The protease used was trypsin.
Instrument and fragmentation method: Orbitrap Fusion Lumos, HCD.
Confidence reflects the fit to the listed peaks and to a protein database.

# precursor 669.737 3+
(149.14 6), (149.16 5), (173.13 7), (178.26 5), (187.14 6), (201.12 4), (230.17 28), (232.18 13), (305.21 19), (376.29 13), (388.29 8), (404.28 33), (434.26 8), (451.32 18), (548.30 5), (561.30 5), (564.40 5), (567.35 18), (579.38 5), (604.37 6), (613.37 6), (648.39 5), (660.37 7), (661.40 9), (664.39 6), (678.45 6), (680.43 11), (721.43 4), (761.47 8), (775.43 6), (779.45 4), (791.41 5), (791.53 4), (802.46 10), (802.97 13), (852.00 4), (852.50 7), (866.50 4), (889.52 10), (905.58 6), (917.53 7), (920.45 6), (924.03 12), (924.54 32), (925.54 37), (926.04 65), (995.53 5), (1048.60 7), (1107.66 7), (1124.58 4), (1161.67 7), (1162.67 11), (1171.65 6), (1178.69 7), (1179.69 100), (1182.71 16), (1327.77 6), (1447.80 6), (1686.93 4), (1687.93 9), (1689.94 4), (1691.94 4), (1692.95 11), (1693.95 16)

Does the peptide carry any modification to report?
Yes, the peptide bears a TMTpro tag on the N-terminus, a TMTpro tag on K8 and a TMTpro tag on K9.

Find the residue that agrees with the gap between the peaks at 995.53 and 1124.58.
The observed gap, 129.05, agrees with the residue mass of glutamate (E), 129.04.

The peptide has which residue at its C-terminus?
It is lysine (K).

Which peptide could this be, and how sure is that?
[TMTpro]-VYIGEEEK[TMTpro]K[TMTpro] (prob. 0.99)

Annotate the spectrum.
* 305.21 = tag ion
* 376.29 = a1+
* 404.28 = b1+
* 451.32 = y1+
* 567.35 = b2+
* 664.39 = y6++
* 680.43 = b3+
* 802.46 = y8++
* 802.97 = y8++ 13C
* 866.50 = b5+
* 995.53 = b6+
* 1124.58 = b7+
* 1327.77 = y6+

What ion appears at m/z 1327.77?
m/z 1327.77 represents y6+, namely the last 6 residues (GEEEKK), charge 1+.

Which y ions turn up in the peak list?
y1, y6 and y8.

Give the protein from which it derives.
Phosphatidylinositol 5-phosphate 4-kinase type-2 gamma (Pip4k2c, Q91XU3), residues 252 to 260.